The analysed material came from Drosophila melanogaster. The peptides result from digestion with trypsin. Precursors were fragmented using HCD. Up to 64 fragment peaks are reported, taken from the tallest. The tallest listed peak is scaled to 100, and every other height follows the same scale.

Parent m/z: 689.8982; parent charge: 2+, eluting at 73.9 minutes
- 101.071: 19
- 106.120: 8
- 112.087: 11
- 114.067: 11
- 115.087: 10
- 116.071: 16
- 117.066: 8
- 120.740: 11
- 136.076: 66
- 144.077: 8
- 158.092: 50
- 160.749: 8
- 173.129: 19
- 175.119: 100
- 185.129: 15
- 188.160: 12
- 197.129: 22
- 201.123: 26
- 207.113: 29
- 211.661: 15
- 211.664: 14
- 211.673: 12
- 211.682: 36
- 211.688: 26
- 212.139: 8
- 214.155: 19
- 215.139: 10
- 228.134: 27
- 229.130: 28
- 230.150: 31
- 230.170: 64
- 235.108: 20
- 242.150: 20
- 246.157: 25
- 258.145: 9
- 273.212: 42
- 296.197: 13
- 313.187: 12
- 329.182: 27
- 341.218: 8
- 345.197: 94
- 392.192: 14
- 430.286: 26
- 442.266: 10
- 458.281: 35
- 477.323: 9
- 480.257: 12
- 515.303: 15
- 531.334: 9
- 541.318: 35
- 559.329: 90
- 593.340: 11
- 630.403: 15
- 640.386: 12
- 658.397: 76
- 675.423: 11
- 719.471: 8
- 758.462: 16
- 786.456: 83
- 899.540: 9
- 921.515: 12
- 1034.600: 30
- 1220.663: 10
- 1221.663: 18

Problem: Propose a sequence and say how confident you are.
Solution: [+229.1629]-DITVQIAYAR (prob. 0.99)

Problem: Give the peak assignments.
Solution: 175.119 = y1, 246.157 = y2, 480.257 = y4, 593.340 = y5, 921.515 = y8, 1034.600 = y9, 345.197 = b1, 458.281 = b2, 559.329 = b3, 658.397 = b4, 786.456 = b5, 899.540 = b6, 158.092 = y1-NH3, 229.130 = y2-NH3, 392.192 = y3-NH3, 541.318 = b3-H2O, 640.386 = b4-H2O, 430.286 = a2, 531.334 = a3, 630.403 = a4, 758.462 = a5, 173.129 = int TV-CO, 185.129 = int IA, 197.129 = int IT-H2O, 201.123 = int TV, 207.113 = int AY-CO, 214.155 = int QI-CO, 215.139 = int IT, 228.134 = int VQ, 235.108 = int AY, 242.150 = int QI, 313.187 = int QIA, 329.182 = int TVQ, 341.218 = int VQI, 442.266 = int ITVQ, 101.071 = imm Q, 112.087 = imm R-NH3, 136.076 = imm Y, 230.170 = cleaved tag

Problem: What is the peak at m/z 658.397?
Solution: The peak at m/z 658.397 belongs to b4, i.e. the first 4 residues (DITV), charge 1+.

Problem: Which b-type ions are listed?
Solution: b1, b2, b3, b4, b5 and b6.

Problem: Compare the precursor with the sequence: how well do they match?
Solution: That is an error of 0.0 ppm, since the calculated m/z is 689.8982.